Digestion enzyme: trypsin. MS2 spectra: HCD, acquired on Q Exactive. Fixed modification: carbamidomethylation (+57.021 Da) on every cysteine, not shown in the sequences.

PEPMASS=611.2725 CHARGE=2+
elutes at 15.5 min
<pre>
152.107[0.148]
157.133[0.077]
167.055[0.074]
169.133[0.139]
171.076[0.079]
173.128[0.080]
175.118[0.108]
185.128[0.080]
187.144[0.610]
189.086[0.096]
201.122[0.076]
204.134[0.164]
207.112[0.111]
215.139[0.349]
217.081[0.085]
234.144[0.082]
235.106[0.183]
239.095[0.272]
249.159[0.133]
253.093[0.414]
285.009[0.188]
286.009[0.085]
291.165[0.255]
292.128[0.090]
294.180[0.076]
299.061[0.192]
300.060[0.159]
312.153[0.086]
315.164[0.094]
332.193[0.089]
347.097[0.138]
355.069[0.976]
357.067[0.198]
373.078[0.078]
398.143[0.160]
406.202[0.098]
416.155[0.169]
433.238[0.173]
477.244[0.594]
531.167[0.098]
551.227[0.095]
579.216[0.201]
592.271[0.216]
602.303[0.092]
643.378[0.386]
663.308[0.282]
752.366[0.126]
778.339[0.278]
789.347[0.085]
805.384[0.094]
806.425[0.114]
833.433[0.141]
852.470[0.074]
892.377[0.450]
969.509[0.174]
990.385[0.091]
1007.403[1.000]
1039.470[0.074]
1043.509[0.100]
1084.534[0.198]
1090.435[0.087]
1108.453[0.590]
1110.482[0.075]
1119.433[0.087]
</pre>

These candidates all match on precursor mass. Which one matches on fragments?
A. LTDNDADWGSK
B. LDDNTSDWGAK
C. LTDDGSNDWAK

Candidate A, LTDNDADWGSK. Count of matched b and y ions: 10 for A, 2 for B and 4 for C.

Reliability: 0.99
Explained peaks: y2 +SK = 234.144; y3 +G = 291.165; y4 +W = 477.244; y5 +D = 592.271; y6 +A = 663.308; y7 +D = 778.339; y8 +N = 892.377; y9 +D = 1007.403; y10 +T = 1108.453; b2 +LT = 215.139; y9-NH3 = 990.385; y10-H2O = 1090.435; b3-H2O = 312.153; a2 = 187.144